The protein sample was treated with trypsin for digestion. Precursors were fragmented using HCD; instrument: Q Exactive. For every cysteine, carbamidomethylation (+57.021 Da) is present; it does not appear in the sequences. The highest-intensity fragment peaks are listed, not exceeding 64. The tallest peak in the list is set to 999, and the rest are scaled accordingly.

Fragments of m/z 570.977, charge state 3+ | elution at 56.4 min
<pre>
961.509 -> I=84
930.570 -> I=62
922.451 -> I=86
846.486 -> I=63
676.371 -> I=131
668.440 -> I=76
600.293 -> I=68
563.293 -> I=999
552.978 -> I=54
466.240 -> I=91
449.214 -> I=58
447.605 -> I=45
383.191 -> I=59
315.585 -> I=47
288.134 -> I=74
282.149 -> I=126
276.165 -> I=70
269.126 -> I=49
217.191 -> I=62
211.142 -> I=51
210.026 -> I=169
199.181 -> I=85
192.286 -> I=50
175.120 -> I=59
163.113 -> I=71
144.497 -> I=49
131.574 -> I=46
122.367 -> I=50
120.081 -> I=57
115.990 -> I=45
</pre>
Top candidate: ASLAYGIERPTYITR, probability 0.55; else QHLSERNVIRATMR, probability 0.05
The fragments do not clearly separate these candidates.
Peak annotations under the best match:
b6	563.293
b7	676.371
b9	961.509
y2	276.165
y1	175.120